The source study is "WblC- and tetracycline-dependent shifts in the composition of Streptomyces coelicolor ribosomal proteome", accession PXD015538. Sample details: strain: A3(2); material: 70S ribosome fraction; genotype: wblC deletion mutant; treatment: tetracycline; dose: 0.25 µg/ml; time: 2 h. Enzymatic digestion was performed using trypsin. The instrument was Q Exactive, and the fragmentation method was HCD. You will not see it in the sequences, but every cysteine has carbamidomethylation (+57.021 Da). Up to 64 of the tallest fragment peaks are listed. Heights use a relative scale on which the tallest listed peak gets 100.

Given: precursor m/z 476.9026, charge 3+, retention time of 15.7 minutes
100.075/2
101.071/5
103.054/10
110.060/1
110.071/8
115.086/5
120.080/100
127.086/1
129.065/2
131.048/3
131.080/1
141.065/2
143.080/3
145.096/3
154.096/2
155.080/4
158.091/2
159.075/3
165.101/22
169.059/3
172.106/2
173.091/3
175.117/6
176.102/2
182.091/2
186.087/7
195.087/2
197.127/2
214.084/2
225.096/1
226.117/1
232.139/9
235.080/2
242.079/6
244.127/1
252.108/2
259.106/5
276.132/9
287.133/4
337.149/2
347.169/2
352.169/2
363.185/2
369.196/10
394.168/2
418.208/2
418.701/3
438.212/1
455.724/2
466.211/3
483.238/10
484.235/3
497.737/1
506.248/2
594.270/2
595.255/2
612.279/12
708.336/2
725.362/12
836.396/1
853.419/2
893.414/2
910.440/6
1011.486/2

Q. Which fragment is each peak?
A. 175.117: y1 +R | 232.139: y2 +G | 369.196: y3 +H | 483.238: y4 +N | 612.279: y5 +E | 725.362: y6 +L | 363.185: y6^2 | 853.419: y7 +Q | 910.440: y8 +G | 455.724: y8^2 | 1011.486: y9 +T | 506.248: y9^2 | 276.132: b2 +FQ | 347.169: b3 +A | 418.208: b4 +A | 158.091: y1-NH3 | 352.169: y3-NH3 | 466.211: y4-NH3 | 594.270: y5-H2O | 595.255: y5-NH3 | 708.336: y6-NH3 | 836.396: y7-NH3 | 418.701: y7-NH3^2 | 893.414: y8-NH3 | 497.737: y9-NH3^2 | 259.106: b2-NH3 | 115.086: AA-CO internal | 131.080: TG-CO internal | 141.065: TG-H2O internal | 143.080: AA internal | 145.096: AT-CO internal | 155.080: AT-H2O internal | 159.075: TG internal | 173.091: AT internal | 186.087: GQ internal | 195.087: HG internal | 226.117: AAT-H2O internal | 244.127: AAT internal | 252.108: NH internal | 287.133: TGQ internal | 101.071: Imm-Q | 110.071: Imm-H | 120.080: Imm-F

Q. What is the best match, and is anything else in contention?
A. FQAATGQLENHGR, probability 99%